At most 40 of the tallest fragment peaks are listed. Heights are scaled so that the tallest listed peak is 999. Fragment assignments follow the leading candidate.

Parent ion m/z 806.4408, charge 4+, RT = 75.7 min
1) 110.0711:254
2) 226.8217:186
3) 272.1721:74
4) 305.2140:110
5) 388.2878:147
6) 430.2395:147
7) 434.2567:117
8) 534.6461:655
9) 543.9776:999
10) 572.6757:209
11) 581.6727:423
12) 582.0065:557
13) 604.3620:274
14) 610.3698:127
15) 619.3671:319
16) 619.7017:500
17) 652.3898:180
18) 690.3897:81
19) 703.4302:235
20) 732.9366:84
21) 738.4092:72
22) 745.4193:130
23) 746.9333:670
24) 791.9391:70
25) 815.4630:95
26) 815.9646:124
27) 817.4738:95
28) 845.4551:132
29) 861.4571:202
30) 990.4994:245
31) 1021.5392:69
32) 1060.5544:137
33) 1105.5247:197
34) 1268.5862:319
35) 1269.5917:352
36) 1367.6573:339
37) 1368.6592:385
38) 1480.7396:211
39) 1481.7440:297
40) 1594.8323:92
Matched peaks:
y_2 +PR	272.1721
y_4 +SA	430.2395
y_6 +LF	690.3897
y_8 +GN	861.4571
y_9 +E	990.4994
y_10 +D	1105.5247
y_11 +Y	1268.5862
y_12 +V	1367.6573
y_13 +I	1480.7396
b_1 +(+304.21)-E	434.2567
b_3 +LG	604.3620
b_4 +V	703.4302
b_5 +N	817.4738
b_7 +QD	1060.5544
b_8(2+) +K(+304.21)	746.9333
b_9(2+) +H	815.4630
b_9(3+)	543.9776
b_10(3+) +L	581.6727
b_11(3+) +I	619.3671
b_12(3+) +V	652.3898
imm. H	110.0711
tag ion	305.2140
b_10(3+) M+1	582.0065
b_11(3+) M+1	619.7017
b_9(2+) M+1	815.9646
y_11 M+1	1269.5917
y_12 M+1	1368.6592
y_13 M+1	1481.7440
Possible sequences: {"(+304.21)-ELGVNQDK(+304.21)HLIVYDEGNLFSAPR": 0.99}
Formula: C132[13C]14H230N34[15N]4O43
Theoretical neutral mass: 3221.7330 Da
Intensity explained: 80%
Cleavages seen: 16 of 22
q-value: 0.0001
Observed mass: 3221.734 Da
Order not fixed by the main ion series: L2-G3, Q6-D7, G16-N17, L18-F19, S20-A21, P22-R23

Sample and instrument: The enzyme used for digestion was trypsin. Measurements were performed with Orbitrap Fusion Lumos as the instrument.